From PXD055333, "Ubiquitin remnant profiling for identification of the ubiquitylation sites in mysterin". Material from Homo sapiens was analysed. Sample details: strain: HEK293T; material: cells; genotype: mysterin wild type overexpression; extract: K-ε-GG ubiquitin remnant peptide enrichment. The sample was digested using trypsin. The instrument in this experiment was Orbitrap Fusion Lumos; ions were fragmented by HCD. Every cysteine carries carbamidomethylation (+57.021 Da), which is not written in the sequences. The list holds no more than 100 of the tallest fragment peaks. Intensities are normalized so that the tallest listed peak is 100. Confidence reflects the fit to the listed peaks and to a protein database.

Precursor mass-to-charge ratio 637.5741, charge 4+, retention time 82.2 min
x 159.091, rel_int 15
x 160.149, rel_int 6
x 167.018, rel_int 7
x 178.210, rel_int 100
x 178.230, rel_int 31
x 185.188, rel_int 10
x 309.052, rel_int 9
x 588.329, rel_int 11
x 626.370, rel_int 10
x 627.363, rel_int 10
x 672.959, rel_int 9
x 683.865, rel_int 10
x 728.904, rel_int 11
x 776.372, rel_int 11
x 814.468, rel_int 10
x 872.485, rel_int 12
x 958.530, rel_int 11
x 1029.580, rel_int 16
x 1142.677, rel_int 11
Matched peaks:
| m/z | ion |
|---|---|
| 159.09 | imm W |
| 588.33 | y(5) |
| 728.90 | y(12)++ |
| 776.37 | b(6) |
| 958.53 | y(7) |
| 1029.58 | y(8) |
Interpretation: FEKELEEWDAQLAQK(+114.04)ALQEK
Probability correct: 85%
Alternatives: nothing close
Modifications: a diglycine remnant of ubiquitin on K15
Chemical formula: C113H175N29O38
Theoretical neutral mass: 2546.2653 Da
Precursor error: +0.8 ppm
Backbone bonds with an ion: 5 of 19
Source protein: Ubiquitin carboxyl-terminal hydrolase 25 (USP25, Q9UHP3)
Location: 696-715
Taxon: Homo sapiens
Observed mass: 2546.267 Da